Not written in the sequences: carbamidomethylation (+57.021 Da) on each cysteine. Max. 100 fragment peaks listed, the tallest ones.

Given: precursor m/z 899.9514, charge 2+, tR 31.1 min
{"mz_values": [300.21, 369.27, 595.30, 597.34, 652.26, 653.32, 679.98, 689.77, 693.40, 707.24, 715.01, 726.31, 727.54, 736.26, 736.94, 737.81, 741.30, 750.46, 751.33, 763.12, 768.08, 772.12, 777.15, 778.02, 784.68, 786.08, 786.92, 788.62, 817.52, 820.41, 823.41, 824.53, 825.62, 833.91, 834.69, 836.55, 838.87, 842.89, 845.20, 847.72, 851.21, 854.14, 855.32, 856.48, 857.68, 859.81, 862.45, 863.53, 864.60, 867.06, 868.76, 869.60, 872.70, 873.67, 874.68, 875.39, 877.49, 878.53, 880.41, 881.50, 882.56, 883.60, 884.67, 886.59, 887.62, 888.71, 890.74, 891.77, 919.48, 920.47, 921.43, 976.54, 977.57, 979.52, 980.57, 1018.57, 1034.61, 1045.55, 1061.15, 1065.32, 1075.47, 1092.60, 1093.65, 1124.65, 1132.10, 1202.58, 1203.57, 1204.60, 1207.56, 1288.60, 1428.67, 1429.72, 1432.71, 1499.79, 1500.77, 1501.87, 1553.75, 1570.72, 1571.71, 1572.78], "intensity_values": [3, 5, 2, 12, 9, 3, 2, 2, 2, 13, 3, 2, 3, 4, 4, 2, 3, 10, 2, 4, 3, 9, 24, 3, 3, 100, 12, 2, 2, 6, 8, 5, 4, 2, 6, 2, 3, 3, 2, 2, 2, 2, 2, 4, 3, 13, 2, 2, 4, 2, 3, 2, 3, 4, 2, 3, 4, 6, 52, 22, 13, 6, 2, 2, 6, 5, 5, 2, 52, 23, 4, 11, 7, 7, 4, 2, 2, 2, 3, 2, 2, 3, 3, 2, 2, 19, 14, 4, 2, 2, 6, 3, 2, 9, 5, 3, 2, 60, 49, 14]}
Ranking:
1) THGAGPADLVGPEPEAAPL (secure, 99%)
Mods: none
Precursor error: -0.8 ppm
Explained intensity: 64%
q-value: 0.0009
Taxon: Mycobacterium tuberculosis
Termini: one end was not made by the enzyme
Annotated peaks: 300.21 is y3, 597.34 is y6, 726.31 is y7, 823.41 is y8, 880.41 is y9, 979.52 is y10, 1092.60 is y11, 1207.56 is y12, 1432.71 is y15, 707.24 is b8, 820.41 is b9, 919.48 is b10, 976.54 is b11, 1202.58 is b13, 1428.67 is b15, 1499.79 is b16, 750.46 is b16++, 1570.72 is b17, 786.08 is b17++, 862.45 is y9-H2O, 1045.55 is a12, 824.53 is y8 isotope, 881.50 is y9 isotope, 920.47 is b10 isotope, 977.57 is b11 isotope, 980.57 is y10 isotope, 1203.57 is b13 isotope, 1429.72 is b15 isotope, 1500.77 is b16 isotope, 1571.71 is b17 isotope

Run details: Source species: Mycobacterium tuberculosis variant bovis BCG. Recorded for this sample: strain: BCG; material: membrane vesicles; extract: SDS-PAGE in-gel tryptic digest. Proteolytic enzyme: trypsin. The instrument in this experiment was LTQ Orbitrap Velos Pro. Fragment m/z values are accurate only to about 0.5.